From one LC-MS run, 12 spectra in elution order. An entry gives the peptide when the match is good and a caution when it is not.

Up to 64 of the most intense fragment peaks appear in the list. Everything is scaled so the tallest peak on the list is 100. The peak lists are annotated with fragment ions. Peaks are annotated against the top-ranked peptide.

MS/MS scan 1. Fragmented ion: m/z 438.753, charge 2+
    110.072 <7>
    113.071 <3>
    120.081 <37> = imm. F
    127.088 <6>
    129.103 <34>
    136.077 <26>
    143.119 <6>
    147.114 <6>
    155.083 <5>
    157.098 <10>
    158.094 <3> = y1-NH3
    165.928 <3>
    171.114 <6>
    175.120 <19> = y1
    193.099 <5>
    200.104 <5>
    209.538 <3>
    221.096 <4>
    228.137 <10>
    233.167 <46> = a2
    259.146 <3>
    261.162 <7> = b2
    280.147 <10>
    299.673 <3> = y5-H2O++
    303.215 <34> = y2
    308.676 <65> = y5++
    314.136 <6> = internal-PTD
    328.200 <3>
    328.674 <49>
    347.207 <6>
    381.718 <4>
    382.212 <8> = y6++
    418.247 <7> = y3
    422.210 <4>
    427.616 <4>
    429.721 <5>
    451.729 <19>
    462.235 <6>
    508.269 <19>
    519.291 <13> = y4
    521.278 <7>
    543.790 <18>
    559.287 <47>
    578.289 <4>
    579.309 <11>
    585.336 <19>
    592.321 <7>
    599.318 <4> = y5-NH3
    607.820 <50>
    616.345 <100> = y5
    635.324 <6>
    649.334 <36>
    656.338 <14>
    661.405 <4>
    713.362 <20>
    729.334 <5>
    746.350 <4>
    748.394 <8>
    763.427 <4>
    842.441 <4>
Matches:
1) LFPTDKR | 0.95
Mods: none
Intensity explained: 39%

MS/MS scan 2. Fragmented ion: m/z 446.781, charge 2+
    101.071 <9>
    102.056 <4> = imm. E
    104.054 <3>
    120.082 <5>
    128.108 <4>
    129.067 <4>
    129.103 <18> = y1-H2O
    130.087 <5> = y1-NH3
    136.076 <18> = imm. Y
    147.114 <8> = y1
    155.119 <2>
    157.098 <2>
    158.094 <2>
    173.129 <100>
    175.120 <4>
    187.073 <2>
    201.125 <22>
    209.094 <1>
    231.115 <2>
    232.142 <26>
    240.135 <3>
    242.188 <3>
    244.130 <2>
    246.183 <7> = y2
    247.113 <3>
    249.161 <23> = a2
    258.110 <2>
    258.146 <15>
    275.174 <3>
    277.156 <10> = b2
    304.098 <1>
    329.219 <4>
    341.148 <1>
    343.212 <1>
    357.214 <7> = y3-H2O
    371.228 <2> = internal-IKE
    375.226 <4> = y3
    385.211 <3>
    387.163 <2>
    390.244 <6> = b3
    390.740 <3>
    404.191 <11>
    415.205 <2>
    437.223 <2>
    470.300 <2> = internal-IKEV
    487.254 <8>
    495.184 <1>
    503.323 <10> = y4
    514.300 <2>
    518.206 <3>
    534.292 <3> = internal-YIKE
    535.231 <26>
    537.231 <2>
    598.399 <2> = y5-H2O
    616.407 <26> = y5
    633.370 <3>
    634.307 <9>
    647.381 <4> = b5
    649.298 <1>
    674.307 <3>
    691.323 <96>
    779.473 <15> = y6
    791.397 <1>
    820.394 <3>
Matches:
1) LYIKEVK | 0.98
Mods: none
Intensity explained: 30%
Likely also present: AGEFPDGAK [z=2] - 129.067 -> b2 | 258.110 -> b3 | 275.174 -> y3 | 487.254 -> y5 | 820.394 -> y8

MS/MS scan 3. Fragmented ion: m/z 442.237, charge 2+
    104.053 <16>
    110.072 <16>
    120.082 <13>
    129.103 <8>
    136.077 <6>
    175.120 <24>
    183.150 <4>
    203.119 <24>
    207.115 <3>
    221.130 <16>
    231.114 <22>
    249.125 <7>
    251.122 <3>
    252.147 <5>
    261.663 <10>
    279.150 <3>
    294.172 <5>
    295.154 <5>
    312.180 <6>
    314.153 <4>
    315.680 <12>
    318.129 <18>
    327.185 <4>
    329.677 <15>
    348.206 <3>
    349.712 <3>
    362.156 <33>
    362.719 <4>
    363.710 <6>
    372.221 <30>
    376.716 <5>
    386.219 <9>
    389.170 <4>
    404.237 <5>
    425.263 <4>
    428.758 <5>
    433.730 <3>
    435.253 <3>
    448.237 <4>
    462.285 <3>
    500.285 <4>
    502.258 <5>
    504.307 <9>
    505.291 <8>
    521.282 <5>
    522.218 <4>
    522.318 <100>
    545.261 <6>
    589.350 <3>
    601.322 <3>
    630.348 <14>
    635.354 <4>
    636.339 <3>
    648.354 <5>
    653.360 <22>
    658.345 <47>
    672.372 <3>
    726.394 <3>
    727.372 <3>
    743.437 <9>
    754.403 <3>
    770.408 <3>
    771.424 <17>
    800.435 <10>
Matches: no reliable match

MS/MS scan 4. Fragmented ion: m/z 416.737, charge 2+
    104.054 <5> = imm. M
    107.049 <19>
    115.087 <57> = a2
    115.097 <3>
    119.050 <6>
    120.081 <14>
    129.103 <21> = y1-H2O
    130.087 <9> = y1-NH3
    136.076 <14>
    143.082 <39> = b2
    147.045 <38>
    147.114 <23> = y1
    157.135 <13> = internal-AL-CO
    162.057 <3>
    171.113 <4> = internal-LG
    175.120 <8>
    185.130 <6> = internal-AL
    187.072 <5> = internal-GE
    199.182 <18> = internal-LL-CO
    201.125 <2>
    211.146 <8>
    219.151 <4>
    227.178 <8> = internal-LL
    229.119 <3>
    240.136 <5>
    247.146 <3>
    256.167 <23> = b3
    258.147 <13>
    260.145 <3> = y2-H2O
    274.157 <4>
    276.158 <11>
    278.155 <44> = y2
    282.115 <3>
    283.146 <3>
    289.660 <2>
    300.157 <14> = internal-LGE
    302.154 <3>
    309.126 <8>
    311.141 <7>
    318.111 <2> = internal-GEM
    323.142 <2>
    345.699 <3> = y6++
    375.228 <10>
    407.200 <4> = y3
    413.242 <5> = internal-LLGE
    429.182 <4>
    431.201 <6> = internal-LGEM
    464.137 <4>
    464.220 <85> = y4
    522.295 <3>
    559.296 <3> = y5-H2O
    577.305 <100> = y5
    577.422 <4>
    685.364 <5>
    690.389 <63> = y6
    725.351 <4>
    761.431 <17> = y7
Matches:
1) AALLGEMK | 0.98
Mods: none
Intensity explained: 73%

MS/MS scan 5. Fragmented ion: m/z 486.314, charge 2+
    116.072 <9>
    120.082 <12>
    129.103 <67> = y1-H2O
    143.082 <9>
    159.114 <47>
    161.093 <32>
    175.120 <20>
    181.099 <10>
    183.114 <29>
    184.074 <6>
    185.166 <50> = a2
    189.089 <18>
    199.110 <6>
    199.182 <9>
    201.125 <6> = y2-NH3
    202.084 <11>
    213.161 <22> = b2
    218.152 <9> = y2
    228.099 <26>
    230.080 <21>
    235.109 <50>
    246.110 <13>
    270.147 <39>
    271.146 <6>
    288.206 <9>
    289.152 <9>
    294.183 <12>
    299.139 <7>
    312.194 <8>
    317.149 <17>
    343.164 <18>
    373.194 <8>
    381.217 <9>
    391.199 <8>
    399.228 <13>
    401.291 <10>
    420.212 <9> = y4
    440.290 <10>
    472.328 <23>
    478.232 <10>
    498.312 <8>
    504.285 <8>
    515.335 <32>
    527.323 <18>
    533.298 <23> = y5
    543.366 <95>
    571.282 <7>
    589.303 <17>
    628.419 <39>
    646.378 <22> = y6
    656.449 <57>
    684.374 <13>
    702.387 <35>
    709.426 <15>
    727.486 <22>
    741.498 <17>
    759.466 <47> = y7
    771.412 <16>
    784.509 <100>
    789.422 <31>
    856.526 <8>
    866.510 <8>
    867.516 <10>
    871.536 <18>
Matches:
1) LVLILSDAK | 0.85
Mods: none
Intensity explained: 19%
Likely also present: TSGAIAALLR [z=2] - 175.120 -> y1 | 189.089 -> b2 | 246.110 -> b3 | 288.206 -> y2 | 317.149 -> b4 | 401.291 -> y3 | 472.328 -> y4 | 543.366 -> y5 | 656.449 -> y6 | 727.486 -> y7 | 784.509 -> y8

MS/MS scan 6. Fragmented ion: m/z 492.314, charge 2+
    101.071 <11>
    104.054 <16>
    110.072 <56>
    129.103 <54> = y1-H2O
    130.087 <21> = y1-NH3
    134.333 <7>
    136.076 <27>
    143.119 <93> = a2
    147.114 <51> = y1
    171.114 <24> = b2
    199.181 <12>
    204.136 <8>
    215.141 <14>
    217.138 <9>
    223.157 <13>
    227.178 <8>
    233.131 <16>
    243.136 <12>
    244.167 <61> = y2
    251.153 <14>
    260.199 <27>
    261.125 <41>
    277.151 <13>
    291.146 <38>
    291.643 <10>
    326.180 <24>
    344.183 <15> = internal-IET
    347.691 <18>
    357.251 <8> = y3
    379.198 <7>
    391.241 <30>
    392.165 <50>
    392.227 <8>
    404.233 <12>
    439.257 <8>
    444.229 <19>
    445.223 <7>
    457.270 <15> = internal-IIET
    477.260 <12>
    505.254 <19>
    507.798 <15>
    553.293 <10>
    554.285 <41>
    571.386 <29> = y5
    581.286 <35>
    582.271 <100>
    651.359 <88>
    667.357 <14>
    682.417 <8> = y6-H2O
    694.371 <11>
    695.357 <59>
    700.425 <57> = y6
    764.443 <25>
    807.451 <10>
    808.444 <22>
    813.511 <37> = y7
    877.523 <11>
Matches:
1) GIIETLLPK | 0.95
Mods: none
Intensity explained: 32%
Likely also present: QGYIHLLPYMLK [z=3] - 260.199 -> y2 | 391.241 -> y3 | 651.359 -> y5 | 764.443 -> y6 | 877.523 -> y7

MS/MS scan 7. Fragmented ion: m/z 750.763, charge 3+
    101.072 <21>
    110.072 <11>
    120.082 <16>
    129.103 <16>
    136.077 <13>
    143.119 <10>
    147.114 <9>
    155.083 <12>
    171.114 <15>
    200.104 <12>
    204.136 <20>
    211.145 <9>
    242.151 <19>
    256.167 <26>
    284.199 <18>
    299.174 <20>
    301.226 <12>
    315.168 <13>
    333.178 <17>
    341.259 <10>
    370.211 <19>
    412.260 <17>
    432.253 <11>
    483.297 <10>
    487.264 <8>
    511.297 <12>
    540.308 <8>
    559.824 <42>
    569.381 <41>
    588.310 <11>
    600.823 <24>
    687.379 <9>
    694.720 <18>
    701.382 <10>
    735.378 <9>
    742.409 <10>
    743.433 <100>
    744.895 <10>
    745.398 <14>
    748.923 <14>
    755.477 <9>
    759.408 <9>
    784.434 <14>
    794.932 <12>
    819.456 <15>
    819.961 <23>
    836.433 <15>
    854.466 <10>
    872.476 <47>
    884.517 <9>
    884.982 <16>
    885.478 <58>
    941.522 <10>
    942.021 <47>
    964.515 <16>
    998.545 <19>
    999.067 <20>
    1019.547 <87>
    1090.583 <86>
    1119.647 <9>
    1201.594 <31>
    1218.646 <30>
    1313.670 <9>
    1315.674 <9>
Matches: not identified
A peptide near this m/z would explain some peaks: LGIQAFEPTLVEGK [z=2] - 147.114 -> y1 | 171.114 -> b2 | 204.136 -> y2 | 284.199 -> b3 | 333.178 -> y3 | 743.433 -> y7 | 759.408 -> b7 | 872.476 -> y8 | 1019.547 -> y9 | 1090.583 -> y10

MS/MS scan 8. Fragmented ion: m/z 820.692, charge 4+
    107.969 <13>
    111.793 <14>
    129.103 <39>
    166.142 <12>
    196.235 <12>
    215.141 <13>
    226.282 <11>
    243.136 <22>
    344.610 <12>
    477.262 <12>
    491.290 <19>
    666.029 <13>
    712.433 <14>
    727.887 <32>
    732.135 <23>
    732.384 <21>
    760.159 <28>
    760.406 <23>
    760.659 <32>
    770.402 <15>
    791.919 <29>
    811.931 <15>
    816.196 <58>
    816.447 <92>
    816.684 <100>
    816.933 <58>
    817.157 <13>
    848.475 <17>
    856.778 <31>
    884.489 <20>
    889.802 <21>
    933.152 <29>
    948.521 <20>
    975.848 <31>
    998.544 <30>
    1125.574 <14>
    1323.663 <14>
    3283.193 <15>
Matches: no reliable match

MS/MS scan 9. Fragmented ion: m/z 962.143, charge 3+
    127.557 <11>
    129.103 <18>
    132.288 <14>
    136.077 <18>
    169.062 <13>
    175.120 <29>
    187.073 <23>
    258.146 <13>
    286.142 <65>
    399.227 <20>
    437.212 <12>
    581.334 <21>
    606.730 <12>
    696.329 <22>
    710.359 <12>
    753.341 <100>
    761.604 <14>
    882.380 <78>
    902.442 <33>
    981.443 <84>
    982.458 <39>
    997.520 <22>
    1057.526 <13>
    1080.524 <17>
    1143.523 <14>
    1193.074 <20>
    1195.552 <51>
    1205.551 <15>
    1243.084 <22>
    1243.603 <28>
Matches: no reliable match
A peptide near this m/z would explain some peaks: EGVITVEEAKGMETTLDVVEGMQFDR [z=3] - 175.120 -> y1 | 187.073 -> b2 | 286.142 -> b3 | 399.227 -> b4 | 437.212 -> y3 | 882.380 -> y7 | 981.443 -> y8

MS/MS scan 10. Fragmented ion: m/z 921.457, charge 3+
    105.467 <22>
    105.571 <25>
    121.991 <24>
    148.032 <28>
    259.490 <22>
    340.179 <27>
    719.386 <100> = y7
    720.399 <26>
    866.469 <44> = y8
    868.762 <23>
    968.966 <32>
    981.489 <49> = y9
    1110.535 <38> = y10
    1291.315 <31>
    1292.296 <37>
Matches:
1) AGLDYWPHVNLTVWEDFPSFAAAR | 0.60

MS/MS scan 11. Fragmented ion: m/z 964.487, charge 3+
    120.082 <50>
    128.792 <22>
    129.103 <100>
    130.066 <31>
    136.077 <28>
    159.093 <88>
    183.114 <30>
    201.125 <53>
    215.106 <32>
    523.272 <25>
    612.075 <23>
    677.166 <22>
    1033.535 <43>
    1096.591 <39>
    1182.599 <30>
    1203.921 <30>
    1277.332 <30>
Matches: no confident match

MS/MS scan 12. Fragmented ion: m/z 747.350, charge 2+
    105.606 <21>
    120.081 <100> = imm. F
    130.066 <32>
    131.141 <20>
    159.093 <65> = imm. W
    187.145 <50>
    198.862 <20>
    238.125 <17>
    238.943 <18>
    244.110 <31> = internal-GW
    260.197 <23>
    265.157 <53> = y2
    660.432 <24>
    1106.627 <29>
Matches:
1) VGEWEAWQGWFV | 0.60

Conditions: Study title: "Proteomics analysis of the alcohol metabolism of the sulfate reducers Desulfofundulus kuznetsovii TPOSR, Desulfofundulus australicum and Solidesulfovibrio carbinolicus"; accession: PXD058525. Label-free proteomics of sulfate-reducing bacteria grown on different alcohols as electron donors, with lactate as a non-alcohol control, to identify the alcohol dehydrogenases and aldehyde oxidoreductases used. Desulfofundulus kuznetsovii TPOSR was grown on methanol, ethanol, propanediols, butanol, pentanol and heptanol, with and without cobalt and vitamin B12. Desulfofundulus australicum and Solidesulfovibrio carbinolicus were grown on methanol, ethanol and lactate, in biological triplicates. Sample details: material: cells; genotype: wild type; treatment: electron donor: ethanol; dose: 20 mM; medium: sulfate basal medium with cobalt and vitamin B12; time: mid-exponential phase. Enzymatic digestion was performed using trypsin. The measurements used Orbitrap Exploris 480 as the mass spectrometer and HCD for fragmentation.